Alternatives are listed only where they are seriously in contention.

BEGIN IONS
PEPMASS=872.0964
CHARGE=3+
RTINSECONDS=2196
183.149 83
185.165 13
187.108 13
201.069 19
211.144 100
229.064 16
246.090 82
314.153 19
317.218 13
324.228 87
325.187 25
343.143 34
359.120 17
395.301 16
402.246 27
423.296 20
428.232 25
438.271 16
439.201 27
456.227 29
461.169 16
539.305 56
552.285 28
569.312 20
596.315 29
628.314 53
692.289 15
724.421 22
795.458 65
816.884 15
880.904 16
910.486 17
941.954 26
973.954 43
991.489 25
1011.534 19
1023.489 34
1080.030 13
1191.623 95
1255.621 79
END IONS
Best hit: MNPLLVSVEDNFPM(+15.99)TDAGKHNIR 0.99
PTMs: oxidation on M14
Formula: C112H180N32O36S2
Theoretical neutral mass: 2613.2679 Da
Precursor mass error: -0.2 ppm
Intensity explained: 92%
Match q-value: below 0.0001
Organism: Aliivibrio salmonicida
Peaks accounted for: y3 (402.246), y4 (539.305), y6 (724.421), y7 (795.458), y8 (910.486), y9 (1011.534), y11 (1255.621), y11^2 (628.314), y15^2 (880.904), y17^2 (973.954), y18^2 (1023.489), y19^2 (1080.030), b2 (246.090), b3 (343.143), b4 (456.227), b5 (569.312), y11-64 (1191.623), y11-64^2 (596.315), y17-64^2 (941.954), y18-64^2 (991.489), b2-17 (229.064), b4-17 (439.201), b5-17 (552.285), a4 (428.232), internal-PL-28 (183.149), internal-VS (187.108), internal-PL (211.144), internal-PLL (324.228), internal-NPL (325.187), internal-EDN (359.120), internal-PLLV (423.296), internal-NPLL (438.271), internal-PM(+15.99)TD (461.169)

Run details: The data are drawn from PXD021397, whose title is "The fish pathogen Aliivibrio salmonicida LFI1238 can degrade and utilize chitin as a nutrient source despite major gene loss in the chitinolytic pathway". Taxonomy: Aliivibrio salmonicida LFI1238. Cultures in minimal medium with 1% beta-chitin harvested at mid-exponential phase; supernatant, pellet and chitin-bound fractions; BugBuster lysis, TCA precipitation, short SDS-gel cleanup, in-gel trypsin digestion, C18 ZipTip; label-free LC-MS/MS on Q Exactive. Experimental condition: strain: LFI1238; medium: minimal medium with 1% beta-chitin as sole carbon source; time: mid-exponential phase. The proteins had been digested by trypsin. MS instrument: Q Exactive | fragmentation: HCD.